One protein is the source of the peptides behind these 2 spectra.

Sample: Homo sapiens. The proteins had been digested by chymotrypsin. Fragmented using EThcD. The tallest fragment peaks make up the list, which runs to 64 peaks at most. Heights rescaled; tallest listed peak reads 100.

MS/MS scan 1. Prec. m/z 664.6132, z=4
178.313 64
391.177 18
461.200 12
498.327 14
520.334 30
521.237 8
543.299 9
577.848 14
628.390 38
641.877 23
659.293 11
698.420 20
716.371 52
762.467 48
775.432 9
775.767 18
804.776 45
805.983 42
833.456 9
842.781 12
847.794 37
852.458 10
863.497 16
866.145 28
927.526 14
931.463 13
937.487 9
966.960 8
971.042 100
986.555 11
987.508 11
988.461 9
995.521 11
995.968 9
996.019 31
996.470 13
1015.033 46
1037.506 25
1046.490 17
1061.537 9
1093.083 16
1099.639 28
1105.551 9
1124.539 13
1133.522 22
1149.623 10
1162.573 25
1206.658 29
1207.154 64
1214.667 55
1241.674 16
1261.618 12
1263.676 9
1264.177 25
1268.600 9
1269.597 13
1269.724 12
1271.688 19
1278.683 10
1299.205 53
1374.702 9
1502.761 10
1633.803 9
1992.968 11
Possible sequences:
- INNLRRRVDQLKSDQSRLDSEL (very high, 99%)
Fragment assignments: 520.33 c8(2+), 577.85 c9(2+), 628.39 c5, 641.88 c10(2+), 698.42 c11(2+), 716.37 z6, 762.47 c12(2+), 775.77 c19(3+), 804.78 c20(3+), 805.98 c13(2+), 842.78 z21(3+), 847.79 c21(3+), 863.50 c14(2+), 927.53 c15(2+), 931.46 z8, 971.04 c16(2+), 1015.03 z17(2+), 1046.49 z9, 1093.08 z18(2+), 1133.52 z10, 1149.62 z19(2+), 1206.66 c20(2+), 1207.15 c20(2+)+i, 1214.67 y20(2+), 1261.62 z11, 1263.68 z21(2+), 1264.18 z21(2+)+i, 1271.69 y21(2+), 1374.70 z12, 1502.76 z13, 1633.80 y14

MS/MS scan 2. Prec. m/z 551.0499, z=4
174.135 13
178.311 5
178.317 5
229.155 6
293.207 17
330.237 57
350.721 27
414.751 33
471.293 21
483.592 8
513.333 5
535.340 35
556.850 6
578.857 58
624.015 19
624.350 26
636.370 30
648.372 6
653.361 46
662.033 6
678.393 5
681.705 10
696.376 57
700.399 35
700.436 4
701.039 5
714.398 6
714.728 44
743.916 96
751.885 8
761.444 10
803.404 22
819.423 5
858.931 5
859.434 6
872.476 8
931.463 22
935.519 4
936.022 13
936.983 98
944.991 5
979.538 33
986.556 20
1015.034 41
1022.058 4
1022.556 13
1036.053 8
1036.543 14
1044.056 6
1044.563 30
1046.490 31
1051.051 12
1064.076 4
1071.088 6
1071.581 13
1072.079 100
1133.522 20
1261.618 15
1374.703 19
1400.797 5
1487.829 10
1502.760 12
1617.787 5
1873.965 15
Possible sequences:
- RRRVDQLKSDQSRLDSEL (very high, 99%)
Fragment assignments: 174.14 c1, 293.21 c4(2+), 330.24 c2, 350.72 c5(2+), 414.75 c6(2+), 471.29 c7(2+), 535.34 c8(2+), 578.86 c9(2+), 624.35 c15(3+), 636.37 c10(2+), 653.36 c16(3+), 696.38 c17(3+), 700.40 c11(2+), 700.44 c5, 743.92 c12(2+), 751.89 z13(2+), 803.40 z7, 819.42 y7, 858.93 z15(2+), 859.43 z15(2+)+i, 931.46 z8, 936.02 c15(2+), 936.98 z16(2+), 944.99 y16(2+), 979.54 c16(2+), 1015.03 z17(2+), 1044.06 c17(2+), 1046.49 z9, 1133.52 z10, 1261.62 z11, 1374.70 z12, 1502.76 z13, 1617.79 z14, 1873.97 z16+H

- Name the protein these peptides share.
  Keratin, type II cytoskeletal 1 (KRT1, P04264).

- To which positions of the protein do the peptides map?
  INNLRRRVDQLKSDQSRLDSEL (235-256), RRRVDQLKSDQSRLDSEL (239-256).

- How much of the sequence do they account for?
  22 out of 644 residues (3%).